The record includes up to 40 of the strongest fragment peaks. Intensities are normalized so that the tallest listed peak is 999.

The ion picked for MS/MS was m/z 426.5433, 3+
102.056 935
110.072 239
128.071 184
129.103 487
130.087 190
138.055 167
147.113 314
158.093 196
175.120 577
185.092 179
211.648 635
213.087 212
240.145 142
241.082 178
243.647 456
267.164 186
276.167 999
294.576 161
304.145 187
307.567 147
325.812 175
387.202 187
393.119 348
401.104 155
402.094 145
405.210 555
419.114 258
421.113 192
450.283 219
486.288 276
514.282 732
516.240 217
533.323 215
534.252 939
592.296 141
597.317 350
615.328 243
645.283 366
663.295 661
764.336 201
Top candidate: M[+15.9949]RPLTEEETR
Probability: 99%
Chemical formula: C51H88N16O20S
Monoisotopic mass: 1276.6082 Da
Precursor mass error: -0.1 ppm
Bonds covered: 7 of 9
Protein match: 60S ribosome subunit biogenesis protein NIP7 homolog (NIP7, Q9Y221)
Position in protein: 1-10
Taxon: Homo sapiens
Neutral mass: 1276.608 Da
Annotated peaks: 102.056 = immonium E; 158.093 = y(1)-NH3+; 175.120 = y(1)+; 240.145 = b(2)-CH4SO+; 276.167 = y(2)+; 304.145 = b(2)+; 387.202 = y(3)-H2O+; 405.210 = y(3)+; 450.283 = b(4)-CH4SO+; 486.288 = a(4)+; 514.282 = b(4)+; 516.240 = y(4)-H2O+; 534.252 = y(4)+; 597.317 = b(5)-H2O+; 615.328 = b(5)+; 645.283 = y(5)-H2O+; 663.295 = y(5)+; 764.336 = y(6)+

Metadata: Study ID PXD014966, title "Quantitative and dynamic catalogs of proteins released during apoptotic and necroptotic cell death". Material from Homo sapiens was analysed. Recorded for this sample: time: 7 h; method: label-free. The proteins had been digested by trypsin. Spectra were acquired by HCD fragmentation.